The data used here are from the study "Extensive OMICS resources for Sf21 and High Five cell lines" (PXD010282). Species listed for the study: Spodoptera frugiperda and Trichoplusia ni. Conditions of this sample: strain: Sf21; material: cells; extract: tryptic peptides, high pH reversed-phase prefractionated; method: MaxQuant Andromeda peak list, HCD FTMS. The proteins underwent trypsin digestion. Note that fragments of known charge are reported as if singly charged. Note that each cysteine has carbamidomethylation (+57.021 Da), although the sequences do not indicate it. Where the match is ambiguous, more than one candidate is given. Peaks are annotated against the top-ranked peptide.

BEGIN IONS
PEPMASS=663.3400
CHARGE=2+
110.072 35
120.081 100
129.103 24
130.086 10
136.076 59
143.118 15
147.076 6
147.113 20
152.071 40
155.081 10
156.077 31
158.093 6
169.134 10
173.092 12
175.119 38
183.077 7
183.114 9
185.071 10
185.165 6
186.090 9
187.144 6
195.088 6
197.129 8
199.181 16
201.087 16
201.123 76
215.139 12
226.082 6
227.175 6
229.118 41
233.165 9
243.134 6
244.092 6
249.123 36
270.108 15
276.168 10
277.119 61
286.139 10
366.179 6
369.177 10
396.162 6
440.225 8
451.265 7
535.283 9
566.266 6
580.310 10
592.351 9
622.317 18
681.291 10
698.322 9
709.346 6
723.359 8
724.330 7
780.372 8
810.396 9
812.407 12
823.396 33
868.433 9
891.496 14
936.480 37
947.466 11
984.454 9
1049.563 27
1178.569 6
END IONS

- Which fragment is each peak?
  175.12 y(1)+ +R
451.27 y(3)+ +YI
580.31 y(4)+ +E
709.35 y(5)+ +E
823.40 y(6)+ +N
936.48 y(7)+ +L
1049.56 y(8)+ +I
277.12 b(2)+ +FE
158.09 y(1)-NH3+
249.12 a(2)+
120.08 immonium F
136.08 immonium Y

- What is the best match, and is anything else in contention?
  FEILNEEYIR - secure